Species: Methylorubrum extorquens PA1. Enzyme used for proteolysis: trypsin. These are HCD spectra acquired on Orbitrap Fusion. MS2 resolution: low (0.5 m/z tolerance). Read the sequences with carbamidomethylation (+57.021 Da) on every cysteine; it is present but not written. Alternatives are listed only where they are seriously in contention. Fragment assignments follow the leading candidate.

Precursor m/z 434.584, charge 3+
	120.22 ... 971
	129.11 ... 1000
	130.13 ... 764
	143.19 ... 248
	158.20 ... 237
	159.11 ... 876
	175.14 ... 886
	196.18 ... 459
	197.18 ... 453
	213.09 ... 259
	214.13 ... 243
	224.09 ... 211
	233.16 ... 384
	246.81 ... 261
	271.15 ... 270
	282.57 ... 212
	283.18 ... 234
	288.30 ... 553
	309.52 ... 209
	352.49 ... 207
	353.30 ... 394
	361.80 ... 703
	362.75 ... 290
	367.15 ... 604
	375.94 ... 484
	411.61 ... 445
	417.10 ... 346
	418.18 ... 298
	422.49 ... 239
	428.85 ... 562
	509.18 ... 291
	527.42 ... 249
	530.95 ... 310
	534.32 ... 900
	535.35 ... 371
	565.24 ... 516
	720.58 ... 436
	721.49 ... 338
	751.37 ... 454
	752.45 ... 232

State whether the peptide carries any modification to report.
No, none to report.

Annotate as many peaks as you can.
175.14  y1 +R
288.30  y2 +L
534.32  y4 +VF
720.58  y5 +W
530.95  y8++ +KPD
158.20  y1-NH3
271.15  y2-NH3
224.09  b2-H2O
428.85  precursor-H2O+++
120.22  imm(F)
159.11  imm(W)
535.35  y4 isotope

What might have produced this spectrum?
QIKPDWVFLR, firm

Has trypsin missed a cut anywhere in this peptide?
It has none.

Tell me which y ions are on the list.
y1, y2, y4, y5 and y8.

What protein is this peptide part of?
ABC transporter permease (BK022_09145, A0A1S1P1R1), residues 237 to 246; number of other genes with the same peptide: 1.